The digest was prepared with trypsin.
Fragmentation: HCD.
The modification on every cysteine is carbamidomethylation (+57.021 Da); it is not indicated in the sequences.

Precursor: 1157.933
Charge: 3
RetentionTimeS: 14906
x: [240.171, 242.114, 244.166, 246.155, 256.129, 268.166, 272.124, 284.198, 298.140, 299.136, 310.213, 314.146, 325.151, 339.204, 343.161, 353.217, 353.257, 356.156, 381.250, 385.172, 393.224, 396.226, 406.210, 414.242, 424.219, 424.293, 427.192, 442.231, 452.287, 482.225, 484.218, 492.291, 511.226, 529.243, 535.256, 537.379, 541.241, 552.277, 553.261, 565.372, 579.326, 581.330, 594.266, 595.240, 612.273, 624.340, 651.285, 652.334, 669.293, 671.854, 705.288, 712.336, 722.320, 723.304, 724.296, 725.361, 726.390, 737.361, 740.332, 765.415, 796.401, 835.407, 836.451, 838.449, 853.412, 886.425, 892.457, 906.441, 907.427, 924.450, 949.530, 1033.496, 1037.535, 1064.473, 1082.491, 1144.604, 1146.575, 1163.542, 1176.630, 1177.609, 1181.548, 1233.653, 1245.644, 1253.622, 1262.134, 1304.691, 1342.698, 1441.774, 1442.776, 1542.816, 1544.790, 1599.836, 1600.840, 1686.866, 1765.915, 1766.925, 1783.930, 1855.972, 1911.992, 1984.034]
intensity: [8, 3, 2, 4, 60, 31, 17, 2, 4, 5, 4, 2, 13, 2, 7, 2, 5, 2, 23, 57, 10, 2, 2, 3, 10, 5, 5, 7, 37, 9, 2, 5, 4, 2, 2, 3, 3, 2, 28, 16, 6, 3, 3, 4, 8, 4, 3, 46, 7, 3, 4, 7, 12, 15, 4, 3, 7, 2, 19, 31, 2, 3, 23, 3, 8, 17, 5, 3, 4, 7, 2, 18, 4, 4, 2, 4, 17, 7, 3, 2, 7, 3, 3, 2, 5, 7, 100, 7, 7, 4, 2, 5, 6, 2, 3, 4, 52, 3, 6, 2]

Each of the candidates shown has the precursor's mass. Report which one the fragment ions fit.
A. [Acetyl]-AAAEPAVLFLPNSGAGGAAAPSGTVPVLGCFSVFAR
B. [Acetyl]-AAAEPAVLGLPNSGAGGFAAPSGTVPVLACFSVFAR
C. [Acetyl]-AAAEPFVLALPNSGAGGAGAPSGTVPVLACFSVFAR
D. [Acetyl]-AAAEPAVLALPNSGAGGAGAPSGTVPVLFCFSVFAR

Answer: D

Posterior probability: 99%
Annotated peaks: 246.155: y2; 393.224: y3; 492.291: y4; 579.326: y5; 726.390: y6; 886.425: y7; 1033.496: y8; 1146.575: y9; 1245.644: y10; 1342.698: y11; 671.854: y11++; 1441.774: y12; 1542.816: y13; 1599.836: y14; 1686.866: y15; 1783.930: y16; 892.457: y16++; 1911.992: y18; 1262.134: y26++; 256.129: b3; 385.172: b4; 482.225: b5; 553.261: b6; 652.334: b7; 765.415: b8; 836.451: b9; 949.530: b10; 1304.691: b14; 1765.915: y16-H2O; 1253.622: y26-NH3++; 535.256: b6-H2O; 242.114: int. PSG; 268.166: int. PAV; 272.124: int. AAE; 284.198: int. AVL; 298.140: int. AEP; 299.136: int. PNS; 310.213: int. PVL; 343.161: int. PSGT; 356.156: int. PNSG; 381.250: int. PAVL; 396.226: int. ALPN; 427.192: int. PNSGA; 442.231: int. PSGTV; 452.287: int. PAVLA; 484.218: int. PNSGAG; 565.372: int. PAVLAL; 1442.776: y12 isotope; 1600.840: y14 isotope; 1766.925: y16-H2O isotope